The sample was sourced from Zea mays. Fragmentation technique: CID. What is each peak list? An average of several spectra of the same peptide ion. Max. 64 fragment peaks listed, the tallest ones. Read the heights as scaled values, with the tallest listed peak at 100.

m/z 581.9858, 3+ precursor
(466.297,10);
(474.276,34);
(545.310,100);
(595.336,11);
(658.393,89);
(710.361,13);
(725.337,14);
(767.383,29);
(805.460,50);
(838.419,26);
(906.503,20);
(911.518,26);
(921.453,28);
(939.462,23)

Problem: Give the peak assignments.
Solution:
474.28 → y3 +WLR
545.31 → y4 +A
658.39 → y5 +L
805.46 → y6 +F
906.50 → y7 +T
466.30 → b5
595.34 → b6 +E
710.36 → b7 +D
767.38 → b8 +G
838.42 → b9 +A
939.46 → b10 +T
921.45 → b10-H2O

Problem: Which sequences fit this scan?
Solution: LPAAIEDGATFLAWLR (0.98)

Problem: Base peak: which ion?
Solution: The peak at m/z 545.310 is assigned to y4, which represents the last 4 residues (AWLR), charge 1+.

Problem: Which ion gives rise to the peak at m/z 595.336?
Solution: m/z 595.336 is assigned as b6, that is, the first 6 residues (LPAAIE), charge 1+.

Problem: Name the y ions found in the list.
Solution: y3, y4, y5, y6 and y7.

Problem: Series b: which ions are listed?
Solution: b5, b6, b7, b8, b9 and b10.